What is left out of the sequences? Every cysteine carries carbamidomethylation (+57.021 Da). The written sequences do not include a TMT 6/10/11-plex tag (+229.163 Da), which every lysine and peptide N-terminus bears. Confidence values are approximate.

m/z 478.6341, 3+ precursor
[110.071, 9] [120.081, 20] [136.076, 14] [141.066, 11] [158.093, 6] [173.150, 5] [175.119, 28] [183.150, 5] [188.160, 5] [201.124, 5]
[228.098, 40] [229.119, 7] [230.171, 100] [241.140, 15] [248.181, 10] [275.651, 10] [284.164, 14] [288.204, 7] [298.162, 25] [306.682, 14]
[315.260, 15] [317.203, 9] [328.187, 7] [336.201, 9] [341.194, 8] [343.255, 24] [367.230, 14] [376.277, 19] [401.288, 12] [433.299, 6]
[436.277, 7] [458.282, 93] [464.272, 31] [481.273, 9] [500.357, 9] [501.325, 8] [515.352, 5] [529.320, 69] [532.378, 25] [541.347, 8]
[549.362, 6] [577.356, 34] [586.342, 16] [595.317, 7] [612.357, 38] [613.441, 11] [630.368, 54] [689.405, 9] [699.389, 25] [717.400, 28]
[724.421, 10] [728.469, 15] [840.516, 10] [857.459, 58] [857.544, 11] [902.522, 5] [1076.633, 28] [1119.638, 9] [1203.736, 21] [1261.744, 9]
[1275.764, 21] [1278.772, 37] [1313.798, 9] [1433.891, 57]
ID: SFLPLDRK, very likely
Mods: only the fixed ones | Monoisotopic mass: 1432.8808 Da | Explained intensity: 27% | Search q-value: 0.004 | Source protein: Acyl-CoA dehydrogenase family member 10 (ACAD10, Q6JQN1) | Location: 166-173
Annotation: y1 = 376.277 | y2 = 532.378 | y5 = 857.544 | b1 = 317.203 | b2 = 464.272 | b3 = 577.356 | b6 = 902.522 | y2-NH3 = 515.352 | y5-NH3 = 840.516 | a2 = 436.277 | a3 = 549.362 | p = 1433.891 | imm(F) = 120.081 | tag ion = 230.171

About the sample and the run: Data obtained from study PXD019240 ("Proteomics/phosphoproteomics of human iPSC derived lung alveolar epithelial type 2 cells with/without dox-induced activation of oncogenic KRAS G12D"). Species of origin: Homo sapiens. Recorded for this sample: strain: iPSC line with NKX2-1 GFP and SFTPC tdTomato reporters; material: iPSC-derived alveolar epithelial type 2 cells; genotype: doxycycline-inducible KRAS G12D in AAVS1; extract: whole proteome; tmt mix: doxycycline vs vehicle. The proteins underwent trypsin digestion. Instrument | Q Exactive HF-X. Fragment peaks have been charge-reduced to 1+ wherever their charge could be determined.